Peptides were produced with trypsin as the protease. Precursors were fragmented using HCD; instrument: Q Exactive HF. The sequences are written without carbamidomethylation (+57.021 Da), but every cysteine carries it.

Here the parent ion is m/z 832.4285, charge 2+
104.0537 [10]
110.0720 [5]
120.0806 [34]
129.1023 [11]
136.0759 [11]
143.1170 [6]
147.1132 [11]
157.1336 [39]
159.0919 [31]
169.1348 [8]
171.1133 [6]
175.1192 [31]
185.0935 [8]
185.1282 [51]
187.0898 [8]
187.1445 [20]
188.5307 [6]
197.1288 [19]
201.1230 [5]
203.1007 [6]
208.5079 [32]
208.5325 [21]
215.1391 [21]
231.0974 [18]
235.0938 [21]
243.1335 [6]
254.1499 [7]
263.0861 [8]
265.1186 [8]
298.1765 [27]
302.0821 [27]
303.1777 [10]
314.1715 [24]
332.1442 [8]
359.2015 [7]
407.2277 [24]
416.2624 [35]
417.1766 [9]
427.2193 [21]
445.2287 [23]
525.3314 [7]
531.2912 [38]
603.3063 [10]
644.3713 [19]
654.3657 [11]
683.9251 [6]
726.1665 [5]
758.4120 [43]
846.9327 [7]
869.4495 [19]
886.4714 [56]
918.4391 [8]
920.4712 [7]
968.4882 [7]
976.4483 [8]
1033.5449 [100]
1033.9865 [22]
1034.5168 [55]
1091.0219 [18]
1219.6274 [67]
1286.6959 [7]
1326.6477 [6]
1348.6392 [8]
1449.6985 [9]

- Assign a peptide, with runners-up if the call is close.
  LTTEWFQNLDLQR
Confidence: 99%

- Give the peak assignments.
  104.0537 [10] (?)
110.0720 [5] (?)
120.0806 [34] (imm(F))
129.1023 [11] (?)
136.0759 [11] (?)
143.1170 [6] (?)
147.1132 [11] (?)
157.1336 [39] (?)
159.0919 [31] (imm(W))
169.1348 [8] (?)
171.1133 [6] (?)
175.1192 [31] (y1)
185.0935 [8] (internal-TT-H2O)
185.1282 [51] (?)
187.0898 [8] (?)
187.1445 [20] (a2)
188.5307 [6] (?)
197.1288 [19] (b2-H2O)
201.1230 [5] (?)
203.1007 [6] (internal-TT)
208.5079 [32] (?)
208.5325 [21] (?)
215.1391 [21] (b2)
231.0974 [18] (internal-TE)
235.0938 [21] (?)
243.1335 [6] (?)
254.1499 [7] (?)
263.0861 [8] (?)
265.1186 [8] (?)
298.1765 [27] (b3-H2O)
302.0821 [27] (?)
303.1777 [10] (y2)
314.1715 [24] (?)
332.1442 [8] (internal-TTE)
359.2015 [7] (?)
407.2277 [24] (?)
416.2624 [35] (y3)
417.1766 [9] (internal-TEW)
427.2193 [21] (b4-H2O)
445.2287 [23] (b4)
525.3314 [7] (?)
531.2912 [38] (y4)
603.3063 [10] (?)
644.3713 [19] (y5)
654.3657 [11] (?)
683.9251 [6] (?)
726.1665 [5] (?)
758.4120 [43] (y6)
846.9327 [7] (?)
869.4495 [19] (y7-NH3)
886.4714 [56] (y7)
918.4391 [8] (?)
920.4712 [7] (?)
968.4882 [7] (?)
976.4483 [8] (?)
1033.5449 [100] (y8)
1033.9865 [22] (?)
1034.5168 [55] (?)
1091.0219 [18] (?)
1219.6274 [67] (y9)
1286.6959 [7] (?)
1326.6477 [6] (?)
1348.6392 [8] (?)
1449.6985 [9] (y11)

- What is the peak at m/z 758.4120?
  The annotation at m/z 758.4120 is y6, which stands for the last 6 residues (NLDLQR), charge 1+.

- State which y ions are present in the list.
  y1, y2, y3, y4, y5, y6, y7, y8, y9 and y11.

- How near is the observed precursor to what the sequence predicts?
  Against the calculated m/z of 832.4256, the error is +3.5 ppm.

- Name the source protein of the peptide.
  Probable galacturonosyltransferase 10 (GAUT10, Q9SKT6), residues 199 to 211; the same sequence is also encoded elsewhere (other genes: 2).